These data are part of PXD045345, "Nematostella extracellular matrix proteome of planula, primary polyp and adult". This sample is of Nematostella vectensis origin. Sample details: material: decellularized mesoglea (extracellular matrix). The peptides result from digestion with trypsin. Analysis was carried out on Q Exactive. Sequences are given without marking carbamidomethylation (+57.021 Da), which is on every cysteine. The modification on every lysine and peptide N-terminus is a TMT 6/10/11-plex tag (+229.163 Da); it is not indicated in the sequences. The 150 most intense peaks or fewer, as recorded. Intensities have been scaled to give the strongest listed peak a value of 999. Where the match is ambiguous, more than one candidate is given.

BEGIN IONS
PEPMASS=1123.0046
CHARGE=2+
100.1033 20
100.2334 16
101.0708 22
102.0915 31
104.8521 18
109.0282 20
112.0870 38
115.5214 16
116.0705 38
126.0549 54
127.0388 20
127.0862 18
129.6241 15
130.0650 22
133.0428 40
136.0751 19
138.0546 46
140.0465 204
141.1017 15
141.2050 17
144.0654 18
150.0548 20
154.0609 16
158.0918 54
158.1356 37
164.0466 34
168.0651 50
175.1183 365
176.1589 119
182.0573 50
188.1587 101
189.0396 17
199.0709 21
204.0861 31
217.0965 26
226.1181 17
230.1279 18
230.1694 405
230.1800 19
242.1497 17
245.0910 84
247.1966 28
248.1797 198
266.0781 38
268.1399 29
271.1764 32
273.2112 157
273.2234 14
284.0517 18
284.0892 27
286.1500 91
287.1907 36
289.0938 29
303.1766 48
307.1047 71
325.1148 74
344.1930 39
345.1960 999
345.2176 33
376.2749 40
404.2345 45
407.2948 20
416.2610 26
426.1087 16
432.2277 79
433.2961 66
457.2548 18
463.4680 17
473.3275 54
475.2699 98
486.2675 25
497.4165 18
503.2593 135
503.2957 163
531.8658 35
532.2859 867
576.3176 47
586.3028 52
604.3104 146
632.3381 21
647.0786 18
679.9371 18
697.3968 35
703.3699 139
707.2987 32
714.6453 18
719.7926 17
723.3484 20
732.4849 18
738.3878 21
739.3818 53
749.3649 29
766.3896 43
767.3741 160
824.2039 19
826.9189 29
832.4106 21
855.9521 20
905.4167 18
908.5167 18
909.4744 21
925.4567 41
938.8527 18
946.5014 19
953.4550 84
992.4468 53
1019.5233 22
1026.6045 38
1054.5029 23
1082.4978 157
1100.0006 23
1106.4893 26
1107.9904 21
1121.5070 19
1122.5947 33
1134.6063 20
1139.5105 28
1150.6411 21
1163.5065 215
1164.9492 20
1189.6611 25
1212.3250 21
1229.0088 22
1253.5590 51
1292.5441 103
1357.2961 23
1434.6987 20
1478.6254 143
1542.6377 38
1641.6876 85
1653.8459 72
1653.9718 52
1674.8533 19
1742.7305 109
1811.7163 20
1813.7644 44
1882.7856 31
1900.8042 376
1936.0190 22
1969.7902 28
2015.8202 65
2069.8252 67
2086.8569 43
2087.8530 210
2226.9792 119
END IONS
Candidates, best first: {"N[+0.9840]SATYWEGNCEAESLQR": "99%"}
Calculated mass: 2243.9956 Da
Bond coverage: 16 of 16
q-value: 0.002
Source protein: threonine--tRNA ligase (NEMVEDRAFT_v1g219591, A7SYN6)
Organism: Nematostella vectensis
Observed mass: 2243.995 Da
Order not fixed by the main ion series: none
Ions assigned: 175.1183: y1, 303.1766: y2, 416.2610: y3, 503.2957: y4, 632.3381: y5, 703.3699: y6, 832.4106: y7, 992.4468: y8, 1106.4893: y9, 1163.5065: y10, 1292.5441: y11, 1478.6254: y12, 1641.6876: y13, 1813.7644: y15, 1900.8042: y16, 345.1960: b1, 432.2277: b2, 503.2593: b3, 604.3104: b4, 767.3741: b5, 953.4550: b6, 1082.4978: b7, 1139.5105: b8, 1253.5590: b9, 1542.6377: b11, 1742.7305: b13, 158.0918: y1-NH3, 286.1500: y2-NH3, 486.2675: y4-NH3, 1882.7856: y16-H2O, 586.3028: b4-H2O, 749.3649: b5-H2O, 1811.7163: b14-H2O, 404.2345: a2, 475.2699: a3, 576.3176: a4, 739.3818: a5, 925.4567: a6, 1054.5029: a7, 242.1497: internal LQ, 101.0708: immonium Q, 112.0870: immonium R-NH3, 133.0428: immonium C(cam), 136.0751: immonium Y, 230.1694: cleaved tag